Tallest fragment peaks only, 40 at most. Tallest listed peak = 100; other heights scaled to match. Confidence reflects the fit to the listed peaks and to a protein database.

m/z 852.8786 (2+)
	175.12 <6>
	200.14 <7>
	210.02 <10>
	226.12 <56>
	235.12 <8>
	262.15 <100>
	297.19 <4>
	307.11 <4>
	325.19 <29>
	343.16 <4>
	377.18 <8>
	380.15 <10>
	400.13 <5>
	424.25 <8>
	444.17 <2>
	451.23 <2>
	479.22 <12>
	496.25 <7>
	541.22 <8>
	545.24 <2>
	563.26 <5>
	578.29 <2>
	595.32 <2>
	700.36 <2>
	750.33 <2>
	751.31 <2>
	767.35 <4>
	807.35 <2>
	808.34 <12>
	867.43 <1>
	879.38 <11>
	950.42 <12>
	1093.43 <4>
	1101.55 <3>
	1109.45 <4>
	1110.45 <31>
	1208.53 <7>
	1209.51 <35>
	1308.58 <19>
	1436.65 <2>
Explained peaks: 175.12 -> y1, 226.12 -> internal PQ, 262.15 -> y2, 325.19 -> internal PQV, 377.18 -> y3, 380.15 -> b4-NH3, 424.25 -> internal PQVV, 479.22 -> b5-NH3, 496.25 -> b5, 563.26 -> y4, 578.29 -> b6-NH3, 595.32 -> b6, 751.31 -> y6, 767.35 -> y14(2+), 808.34 -> y7, 879.38 -> y8, 950.42 -> y9, 1093.43 -> y10-NH3, 1110.45 -> y10, 1209.51 -> y11, 1308.58 -> y12, 1436.65 -> y13
Peptide call: GNPQVVC[Carbamidomethyl]AAGGMWN[Deamidated]SR (99%)
Calculated monoisotopic mass: 1703.7508 Da
Intensity explained: 83%
Protein match: Complement factor H (cfhl5, A0ABM3CBB4)
Position in protein: 204-219
Taxon: Salmo salar

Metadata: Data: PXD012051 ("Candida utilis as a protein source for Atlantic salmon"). The sample derives from Salmo salar. The sample: material: blood plasma. Peptides were produced with trypsin as the protease. MS instrument: Q Exactive.